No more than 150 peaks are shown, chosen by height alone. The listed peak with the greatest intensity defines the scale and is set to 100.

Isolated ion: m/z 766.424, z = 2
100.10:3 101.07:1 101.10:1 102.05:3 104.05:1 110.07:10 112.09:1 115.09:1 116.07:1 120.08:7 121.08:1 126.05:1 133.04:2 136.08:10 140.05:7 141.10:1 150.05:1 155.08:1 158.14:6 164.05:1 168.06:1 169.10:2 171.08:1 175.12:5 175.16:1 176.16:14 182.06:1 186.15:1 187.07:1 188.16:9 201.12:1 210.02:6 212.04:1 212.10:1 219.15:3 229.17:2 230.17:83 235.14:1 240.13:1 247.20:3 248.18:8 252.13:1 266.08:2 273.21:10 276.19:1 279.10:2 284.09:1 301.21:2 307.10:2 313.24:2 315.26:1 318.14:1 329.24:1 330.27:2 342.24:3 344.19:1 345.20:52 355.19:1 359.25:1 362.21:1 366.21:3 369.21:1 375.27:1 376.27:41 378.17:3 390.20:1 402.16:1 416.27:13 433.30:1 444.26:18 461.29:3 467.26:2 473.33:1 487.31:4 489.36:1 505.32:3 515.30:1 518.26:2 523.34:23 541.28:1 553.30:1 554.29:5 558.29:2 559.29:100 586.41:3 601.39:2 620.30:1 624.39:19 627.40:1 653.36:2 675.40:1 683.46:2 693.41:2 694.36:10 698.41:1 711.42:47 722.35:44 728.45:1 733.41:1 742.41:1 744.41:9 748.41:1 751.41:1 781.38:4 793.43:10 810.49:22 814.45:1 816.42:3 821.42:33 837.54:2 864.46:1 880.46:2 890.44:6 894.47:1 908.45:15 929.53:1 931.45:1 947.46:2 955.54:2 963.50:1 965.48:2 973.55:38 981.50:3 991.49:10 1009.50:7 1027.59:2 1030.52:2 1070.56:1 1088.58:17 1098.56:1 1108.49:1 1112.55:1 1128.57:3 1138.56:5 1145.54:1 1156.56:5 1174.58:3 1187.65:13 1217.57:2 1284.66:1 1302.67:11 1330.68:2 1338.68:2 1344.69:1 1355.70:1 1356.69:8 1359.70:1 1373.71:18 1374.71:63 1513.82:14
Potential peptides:
1. [TMT6plex]-DVDYVSTFK[TMT6plex] | very strong, 99%
Elemental formula: C65[13C]8H112N12[15N]2O21
Theoretical neutral mass: 1530.8336 Da
Bond coverage: 8 of 8
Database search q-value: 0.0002
Observed mass: 1530.833 Da
Order not shown by the fragments: none
Annotated peaks: b3 at 559.29, cleaved tag at 230.17, b1 at 345.20, y4 at 711.42, b4 at 722.35, y1 at 376.27, y6 at 973.55, b5 at 821.42, y2 at 523.34, y5 at 810.49, y3 at 624.39, b2 at 444.26, y7 at 1088.58, b6 at 908.45, y8 at 1187.65, a2 at 416.27, immonium Y at 136.08, a4 at 694.36, b7-H2O at 991.49, a5 at 793.43, b7 at 1009.50, immonium F at 120.08, b6-H2O at 890.44, b8-H2O at 1138.56, b8 at 1156.56, a7 at 981.50, a8 at 1128.57, VDY internal at 378.17, y4-H2O at 693.41, y6-H2O at 955.54, DY internal at 279.10, a6 at 880.46, y7-H2O at 1070.56, y1-NH3 at 359.25, b3-H2O at 541.28, immonium F M+1 at 121.08

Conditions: This one is from Nematostella vectensis. Conditions of this sample: material: decellularized mesoglea (extracellular matrix). Digestion: trypsin. For these measurements the instrument was Q Exactive.